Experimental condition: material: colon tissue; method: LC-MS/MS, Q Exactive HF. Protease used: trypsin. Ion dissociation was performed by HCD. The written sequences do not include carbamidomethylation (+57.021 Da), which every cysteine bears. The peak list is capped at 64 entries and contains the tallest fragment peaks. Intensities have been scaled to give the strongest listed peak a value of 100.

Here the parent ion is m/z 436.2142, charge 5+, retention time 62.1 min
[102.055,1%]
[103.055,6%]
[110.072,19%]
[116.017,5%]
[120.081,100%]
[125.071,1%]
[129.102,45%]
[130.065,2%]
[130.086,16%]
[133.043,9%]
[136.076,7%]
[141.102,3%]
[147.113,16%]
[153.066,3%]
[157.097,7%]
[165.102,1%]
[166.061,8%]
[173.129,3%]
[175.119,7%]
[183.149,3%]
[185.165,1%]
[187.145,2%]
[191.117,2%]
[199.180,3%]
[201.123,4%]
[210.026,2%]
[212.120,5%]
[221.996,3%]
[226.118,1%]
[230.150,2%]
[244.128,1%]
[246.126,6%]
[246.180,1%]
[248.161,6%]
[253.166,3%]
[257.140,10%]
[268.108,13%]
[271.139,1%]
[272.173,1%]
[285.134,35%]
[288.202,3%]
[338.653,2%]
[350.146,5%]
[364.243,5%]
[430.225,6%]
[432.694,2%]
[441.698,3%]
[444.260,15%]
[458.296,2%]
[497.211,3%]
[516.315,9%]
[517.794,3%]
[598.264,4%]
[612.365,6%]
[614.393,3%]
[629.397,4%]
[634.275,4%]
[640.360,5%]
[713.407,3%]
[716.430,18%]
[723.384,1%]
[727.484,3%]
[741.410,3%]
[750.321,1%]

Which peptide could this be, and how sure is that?
#1 FHPDHFTCTFCLRPLTK (0.99)

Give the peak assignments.
imm. H at 110.072, imm. F at 120.081, y1-H2O at 129.102, y1-NH3 at 130.086, imm. C(cam) at 133.043, y1 at 147.113, y2-H2O at 230.150, y2 at 248.161, a2 at 257.140, b2 at 285.134, internal HPD at 350.146, y6++ at 364.243, internal CLR at 430.225, b7-H2O++ at 432.694, b7++ at 441.698, y7++ at 444.260, y4 at 458.296, b4 at 497.211, y8++ at 517.794, internal PDHFT at 598.264, y5 at 614.393, b5 at 634.275, y6 at 727.484

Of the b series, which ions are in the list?
b2, b4, b5 and b7.

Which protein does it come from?
Transforming growth factor beta-1-induced transcript 1 protein (TGFB1I1, O43294), residues 424 to 440.